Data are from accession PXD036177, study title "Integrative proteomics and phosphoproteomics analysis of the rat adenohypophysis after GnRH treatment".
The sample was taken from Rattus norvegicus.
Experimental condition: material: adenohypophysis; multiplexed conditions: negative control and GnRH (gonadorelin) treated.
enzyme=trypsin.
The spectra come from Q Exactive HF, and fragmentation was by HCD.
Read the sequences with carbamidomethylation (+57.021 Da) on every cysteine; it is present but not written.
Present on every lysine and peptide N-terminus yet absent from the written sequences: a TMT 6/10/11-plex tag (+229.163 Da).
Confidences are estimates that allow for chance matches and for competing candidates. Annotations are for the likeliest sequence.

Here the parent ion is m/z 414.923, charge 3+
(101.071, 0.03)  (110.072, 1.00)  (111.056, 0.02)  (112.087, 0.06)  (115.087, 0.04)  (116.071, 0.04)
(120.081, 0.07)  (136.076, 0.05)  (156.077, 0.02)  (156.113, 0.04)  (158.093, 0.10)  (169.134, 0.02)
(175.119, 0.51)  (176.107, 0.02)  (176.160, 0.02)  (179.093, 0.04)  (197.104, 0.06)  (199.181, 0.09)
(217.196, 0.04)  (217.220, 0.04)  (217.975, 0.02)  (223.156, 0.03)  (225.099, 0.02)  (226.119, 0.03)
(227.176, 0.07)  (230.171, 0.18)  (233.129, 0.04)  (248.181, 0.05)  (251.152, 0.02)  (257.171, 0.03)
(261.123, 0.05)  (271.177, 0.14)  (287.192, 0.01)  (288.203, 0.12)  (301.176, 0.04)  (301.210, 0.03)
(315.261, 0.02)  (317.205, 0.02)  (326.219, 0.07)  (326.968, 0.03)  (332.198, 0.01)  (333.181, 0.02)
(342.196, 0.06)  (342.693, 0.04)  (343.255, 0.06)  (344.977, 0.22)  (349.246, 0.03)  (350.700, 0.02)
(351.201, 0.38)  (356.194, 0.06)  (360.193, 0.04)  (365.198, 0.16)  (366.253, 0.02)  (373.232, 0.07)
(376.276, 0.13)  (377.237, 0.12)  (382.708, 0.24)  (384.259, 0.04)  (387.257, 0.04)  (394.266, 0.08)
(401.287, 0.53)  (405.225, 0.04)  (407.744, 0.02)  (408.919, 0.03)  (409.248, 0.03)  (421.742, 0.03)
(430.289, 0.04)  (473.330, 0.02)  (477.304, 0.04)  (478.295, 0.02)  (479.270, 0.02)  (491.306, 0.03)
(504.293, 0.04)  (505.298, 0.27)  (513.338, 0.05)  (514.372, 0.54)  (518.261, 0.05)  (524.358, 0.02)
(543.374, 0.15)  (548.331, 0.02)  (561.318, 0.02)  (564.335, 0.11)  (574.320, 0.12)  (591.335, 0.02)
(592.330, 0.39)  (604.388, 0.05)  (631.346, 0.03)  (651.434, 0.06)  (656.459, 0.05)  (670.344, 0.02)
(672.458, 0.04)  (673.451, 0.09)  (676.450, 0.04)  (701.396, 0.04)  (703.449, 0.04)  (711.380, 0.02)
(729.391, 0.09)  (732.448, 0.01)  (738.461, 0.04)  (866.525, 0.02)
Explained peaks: 175.119 y1+; 288.203 y2+; 401.287 y3+; 514.372 y4+; 651.434 y5+; 326.219 y5++; 738.461 y6+; 866.525 y7+; 377.237 b1+; 505.298 b2+; 592.330 b3+; 729.391 b4+; 365.198 b4++; 421.742 b5++; 158.093 y1-NH3+; 271.177 y2-NH3+; 384.259 y3-NH3+; 574.320 b3-H2O+; 711.380 b4-H2O+; 356.194 b4-H2O++; 349.246 a1+; 477.304 a2+; 564.335 a3+; 701.396 a4+; 408.919 p-H2O+++; 409.248 p-NH3+++; 197.104 int. SH-CO; 199.181 int. II-CO; 223.156 int. HI-CO; 225.099 int. SH; 227.176 int. II; 251.152 int. HI; 101.071 immonium Q; 110.072 immonium H; 112.087 immonium R-NH3; 120.081 immonium F; 230.171 whole tag
Suggested sequence: FQSHIIIR - 99%
PTMs: only the fixed ones
Theoretical neutral mass: 1241.7447 Da
Share of listed intensity explained: 63%
Bond coverage: 7 of 7
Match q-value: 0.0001
Organism: Rattus norvegicus
Neutral mass: 1241.747 Da
Stretches of unproven order: none